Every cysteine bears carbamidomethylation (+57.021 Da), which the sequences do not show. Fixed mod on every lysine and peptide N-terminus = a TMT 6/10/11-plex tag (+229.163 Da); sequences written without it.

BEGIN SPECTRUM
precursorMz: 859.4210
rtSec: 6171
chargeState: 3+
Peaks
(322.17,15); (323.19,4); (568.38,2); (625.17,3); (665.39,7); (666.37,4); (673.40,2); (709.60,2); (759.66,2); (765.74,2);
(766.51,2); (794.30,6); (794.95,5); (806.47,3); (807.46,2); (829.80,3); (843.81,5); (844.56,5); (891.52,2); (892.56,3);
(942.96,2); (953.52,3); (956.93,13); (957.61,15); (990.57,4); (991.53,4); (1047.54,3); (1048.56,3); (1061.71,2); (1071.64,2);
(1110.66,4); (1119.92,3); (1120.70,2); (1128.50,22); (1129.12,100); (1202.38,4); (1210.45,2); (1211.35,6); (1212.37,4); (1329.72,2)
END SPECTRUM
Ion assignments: 322.17 y(2), 568.38 y(4), 665.39 y(5), 794.30 y(6), 891.52 y(7), 956.93 b(15)^2, 990.57 y(8), 1128.50 b(18)^2
Suggested sequence: EGQEATCSRPQIVPEPMDFR, good
Mods: only the fixed ones | Chemical formula: C106[13C]4H175N30[15N]O36S2 | Theoretical neutral mass: 2575.2362 Da | Precursor error: +1.9 ppm | Cleavages seen: 6 of 19 | Organism: Homo sapiens | Order not shown by the fragments: E1-I12, M17-D18, F19-R20

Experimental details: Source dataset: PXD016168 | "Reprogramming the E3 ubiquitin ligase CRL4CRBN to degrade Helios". Species sampled: Homo sapiens. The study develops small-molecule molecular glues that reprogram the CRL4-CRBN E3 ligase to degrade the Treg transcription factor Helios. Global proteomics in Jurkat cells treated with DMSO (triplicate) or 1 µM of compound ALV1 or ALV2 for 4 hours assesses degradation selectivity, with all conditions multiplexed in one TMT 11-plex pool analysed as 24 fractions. The sample: run type: fraction series; strain: Jurkat; material: cells; health: T-cell acute lymphoblastic leukemia cell line; time: 4 hours; tmt channels: vehicle (DMSO) x3, ALV1 1 µM, ALV2 1 µM; fraction: 13. Proteolysis: trypsin. Setup: Orbitrap Fusion Lumos, CID. Expect fragment mass errors of up to 0.5 m/z.